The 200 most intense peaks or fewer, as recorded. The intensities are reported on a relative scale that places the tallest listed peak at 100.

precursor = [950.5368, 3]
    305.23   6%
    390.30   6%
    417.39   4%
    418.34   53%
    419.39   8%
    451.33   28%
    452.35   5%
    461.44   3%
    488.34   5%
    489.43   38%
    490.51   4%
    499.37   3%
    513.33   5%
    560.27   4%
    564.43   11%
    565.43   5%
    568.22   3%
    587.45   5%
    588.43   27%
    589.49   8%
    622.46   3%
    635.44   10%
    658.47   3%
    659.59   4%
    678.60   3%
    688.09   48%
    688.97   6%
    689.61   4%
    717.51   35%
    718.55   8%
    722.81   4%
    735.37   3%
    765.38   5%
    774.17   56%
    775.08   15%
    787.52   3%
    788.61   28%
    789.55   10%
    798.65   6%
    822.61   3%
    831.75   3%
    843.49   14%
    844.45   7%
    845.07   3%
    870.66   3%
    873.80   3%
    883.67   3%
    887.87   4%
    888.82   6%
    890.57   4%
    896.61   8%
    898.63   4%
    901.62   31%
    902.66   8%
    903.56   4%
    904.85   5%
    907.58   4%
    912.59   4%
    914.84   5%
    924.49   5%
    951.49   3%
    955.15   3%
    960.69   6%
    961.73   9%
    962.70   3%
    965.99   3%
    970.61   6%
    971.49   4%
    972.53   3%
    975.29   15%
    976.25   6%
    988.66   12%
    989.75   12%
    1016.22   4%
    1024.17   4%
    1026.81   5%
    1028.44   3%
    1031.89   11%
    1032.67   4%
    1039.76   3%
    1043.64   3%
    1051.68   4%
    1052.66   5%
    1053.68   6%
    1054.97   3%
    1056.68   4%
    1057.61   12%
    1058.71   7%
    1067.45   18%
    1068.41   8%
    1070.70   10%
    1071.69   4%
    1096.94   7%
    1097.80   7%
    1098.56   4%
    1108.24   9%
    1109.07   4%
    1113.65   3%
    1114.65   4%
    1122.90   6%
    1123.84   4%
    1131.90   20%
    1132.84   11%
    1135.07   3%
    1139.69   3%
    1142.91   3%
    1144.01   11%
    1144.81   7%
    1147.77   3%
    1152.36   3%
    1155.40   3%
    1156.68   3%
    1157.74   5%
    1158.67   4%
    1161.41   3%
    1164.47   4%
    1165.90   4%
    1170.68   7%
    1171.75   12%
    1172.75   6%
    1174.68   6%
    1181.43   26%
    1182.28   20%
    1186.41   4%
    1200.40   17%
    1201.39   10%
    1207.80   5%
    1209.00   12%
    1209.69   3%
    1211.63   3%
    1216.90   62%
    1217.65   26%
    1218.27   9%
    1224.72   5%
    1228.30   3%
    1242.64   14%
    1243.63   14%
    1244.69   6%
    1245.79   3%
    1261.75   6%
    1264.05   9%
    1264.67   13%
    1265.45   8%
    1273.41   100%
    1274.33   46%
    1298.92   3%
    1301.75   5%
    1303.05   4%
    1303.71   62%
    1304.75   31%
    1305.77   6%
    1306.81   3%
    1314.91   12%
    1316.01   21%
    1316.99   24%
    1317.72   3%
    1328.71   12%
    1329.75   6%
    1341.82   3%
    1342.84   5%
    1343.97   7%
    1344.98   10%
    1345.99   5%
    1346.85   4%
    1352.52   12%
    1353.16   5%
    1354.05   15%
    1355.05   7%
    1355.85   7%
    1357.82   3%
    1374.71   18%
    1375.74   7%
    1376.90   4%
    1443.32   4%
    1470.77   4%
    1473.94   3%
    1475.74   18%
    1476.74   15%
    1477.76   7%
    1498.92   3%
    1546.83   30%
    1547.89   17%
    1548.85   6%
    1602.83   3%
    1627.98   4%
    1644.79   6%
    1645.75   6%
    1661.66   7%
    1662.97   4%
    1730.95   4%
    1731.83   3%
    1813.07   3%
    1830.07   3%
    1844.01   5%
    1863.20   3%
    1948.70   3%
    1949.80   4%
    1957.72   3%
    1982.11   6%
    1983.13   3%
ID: [iTRAQ8plex]-LAVEALSSLDGDLSGRYYALK[iTRAQ8plex] [0.99]
PTMs: an iTRAQ 8-plex tag on the N-terminus and an iTRAQ 8-plex tag on K21
Intensity explained: 46%
Residues whose order the peaks leave open: S8-D10, G11-D12, G15-R16
Peaks accounted for:
mz,ion
451.33,y1
564.43,y2
635.44,y3
798.65,y4
961.73,y5
1174.68,y7
1261.75,y8
1374.71,y9
1546.83,y11
774.17,y11++
975.29,y15++
1031.89,y16++
1067.45,y17++
1131.90,y18++
1181.43,y19++
1216.90,y20++
418.34,b1
489.43,b2
588.43,b3
717.51,b4
788.61,b5
901.62,b6
988.66,b7
1303.71,b10
1475.74,b12
1108.24,b18++
1144.01,b19++
1200.40,b20++
1057.61,b8-H2O
390.30,a1
688.09,y9++ or y16+++
419.39,b1 iso1
452.35,y1 iso1
490.51,b2 iso1
565.43,y2 iso1
589.49,b3 iso1
718.55,b4 iso1
789.55,b5 iso1
902.66,b6 iso1
962.70,y5 iso1
1058.71,b8-H2O iso1
1304.75,b10 iso1
1375.74,y9 iso1
1476.74,b12 iso1
1547.89,y11 iso1

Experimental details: This sample is of Rattus rattus origin. The sample: material: INS-1E insulinoma cells; strain: INS-1E. The digesting enzyme was trypsin. Fragmentation was carried out by CID, with LTQ Orbitrap Velos as the instrument. The fragment scans are low resolution (about ±0.5 m/z).